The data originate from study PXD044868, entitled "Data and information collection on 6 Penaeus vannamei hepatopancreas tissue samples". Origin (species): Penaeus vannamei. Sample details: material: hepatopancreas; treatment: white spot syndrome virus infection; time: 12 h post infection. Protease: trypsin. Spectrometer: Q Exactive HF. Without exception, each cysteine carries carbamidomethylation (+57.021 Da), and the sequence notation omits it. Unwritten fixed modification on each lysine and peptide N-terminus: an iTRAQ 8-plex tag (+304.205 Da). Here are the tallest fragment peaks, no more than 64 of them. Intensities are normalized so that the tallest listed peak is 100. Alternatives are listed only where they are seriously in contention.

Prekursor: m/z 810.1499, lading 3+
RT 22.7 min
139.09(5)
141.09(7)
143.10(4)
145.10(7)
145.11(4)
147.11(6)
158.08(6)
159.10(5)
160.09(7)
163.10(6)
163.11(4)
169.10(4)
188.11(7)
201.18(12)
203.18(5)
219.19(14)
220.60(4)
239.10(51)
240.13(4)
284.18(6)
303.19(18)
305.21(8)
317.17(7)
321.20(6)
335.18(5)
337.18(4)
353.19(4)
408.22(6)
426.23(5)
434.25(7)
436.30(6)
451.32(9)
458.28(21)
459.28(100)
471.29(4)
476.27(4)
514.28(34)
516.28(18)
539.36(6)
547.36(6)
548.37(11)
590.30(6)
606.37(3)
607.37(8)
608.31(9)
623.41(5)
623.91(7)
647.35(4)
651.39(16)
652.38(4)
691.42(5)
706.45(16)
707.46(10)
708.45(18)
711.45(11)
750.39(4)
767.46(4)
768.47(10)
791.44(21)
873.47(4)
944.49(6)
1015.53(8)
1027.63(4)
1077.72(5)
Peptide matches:
1. ESSPPAAAPAPAPKPK (confidence 0.90)
Chemical formula: C89[13C]21H182N27[15N]3O30 | Precursor mass error: +1.0 ppm | Matched intensity: 12% | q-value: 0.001 | From protein: Elongation factor 1-gamma (C7M84_022687, A0A3R7NDA8) | Taxon: Penaeus vannamei | Order not shown by the fragments: S2-A6, P9-A10, P11-A12, P13-K14
Fragment assignments:
139.09(5) none
141.09(7) none
143.10(4) none
145.10(7) none
145.11(4) none
147.11(6) none
158.08(6) none
159.10(5) none
160.09(7) none
163.10(6) none
163.11(4) none
169.10(4) none
188.11(7) none
201.18(12) none
203.18(5) none
219.19(14) none
220.60(4) none
239.10(51) none
240.13(4) none
284.18(6) none
303.19(18) none
305.21(8) none
317.17(7) none
321.20(6) none
335.18(5) none
337.18(4) none
353.19(4) none
408.22(6) none
426.23(5) none
434.25(7) b1
436.30(6) none
451.32(9) y1
458.28(21) none
459.28(100) none
471.29(4) none
476.27(4) none
514.28(34) none
516.28(18) none
539.36(6) y4(2+)
547.36(6) none
548.37(11) y2
590.30(6) b3-18
606.37(3) none
607.37(8) none
608.31(9) none
623.41(5) y6(2+)
623.91(7) none
647.35(4) none
651.39(16) none
652.38(4) none
691.42(5) none
706.45(16) none
707.46(10) y8(2+)
708.45(18) none
711.45(11) none
750.39(4) none
767.46(4) none
768.47(10) none
791.44(21) none
873.47(4) b6
944.49(6) b7
1015.53(8) b8
1027.63(4) none
1077.72(5) y4